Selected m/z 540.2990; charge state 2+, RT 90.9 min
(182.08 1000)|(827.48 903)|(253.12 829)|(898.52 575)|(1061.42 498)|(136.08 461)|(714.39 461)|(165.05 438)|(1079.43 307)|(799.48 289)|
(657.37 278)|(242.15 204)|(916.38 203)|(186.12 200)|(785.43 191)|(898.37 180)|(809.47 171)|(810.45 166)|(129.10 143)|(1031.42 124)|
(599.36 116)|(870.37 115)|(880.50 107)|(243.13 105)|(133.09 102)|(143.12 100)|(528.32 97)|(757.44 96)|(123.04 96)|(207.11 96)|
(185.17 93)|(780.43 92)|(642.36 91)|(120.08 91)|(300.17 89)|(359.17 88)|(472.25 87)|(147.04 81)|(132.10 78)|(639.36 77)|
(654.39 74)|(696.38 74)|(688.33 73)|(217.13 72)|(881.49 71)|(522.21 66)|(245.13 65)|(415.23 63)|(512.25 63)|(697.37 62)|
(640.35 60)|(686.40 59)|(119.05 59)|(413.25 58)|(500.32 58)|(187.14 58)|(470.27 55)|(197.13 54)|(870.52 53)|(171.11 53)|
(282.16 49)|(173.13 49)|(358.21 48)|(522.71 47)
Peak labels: y1 +Y = 182.08, y2 +A = 253.12, y7 = 780.43, b2 +GK = 186.12, b3 +N = 300.17, b6 +PFL = 657.37, b7 +G = 714.39, b8 +I = 827.48, b9 +A = 898.52, b3-H2O = 282.16, b6-H2O = 639.36, b6-NH3 = 640.35, b7-H2O = 696.38, b7-NH3 = 697.37, b8-H2O = 809.47, b8-NH3 = 810.45, b9-H2O = 880.50, b9-NH3 = 881.49, a7 = 686.40, a9 = 870.52, LG-CO internal = 143.12, LG internal = 171.11, PF-CO internal = 217.13, GIA internal = 242.15, PF internal = 245.13, PFL internal = 358.21, NPF internal = 359.17, PFLG internal = 415.23, NPFL internal = 472.25, PFLGI internal = 528.32, PFLGIA internal = 599.36, immonium F = 120.08, immonium Y = 136.08
Match: GKNPFLGIAY 0.99
Modified residues: none
Monoisotopic mass: 1078.5811 Da
Precursor error: +2.1 ppm
Share of listed intensity explained: 63%
Backbone bonds with an ion: 6 of 9
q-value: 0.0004

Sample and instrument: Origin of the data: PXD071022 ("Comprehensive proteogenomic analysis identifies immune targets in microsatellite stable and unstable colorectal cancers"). Organism(s): Homo sapiens. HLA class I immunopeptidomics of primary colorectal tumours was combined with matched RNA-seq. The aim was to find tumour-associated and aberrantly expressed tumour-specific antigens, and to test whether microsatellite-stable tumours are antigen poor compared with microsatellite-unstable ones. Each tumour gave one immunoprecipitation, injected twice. The sample: material: primary tumor tissue (colon); clinical group: colorectal adenocarcinoma; extract: HLA class I peptides (W6/32 immunoprecipitation). Protease digestion: not performed. Spectra from Orbitrap Ascend.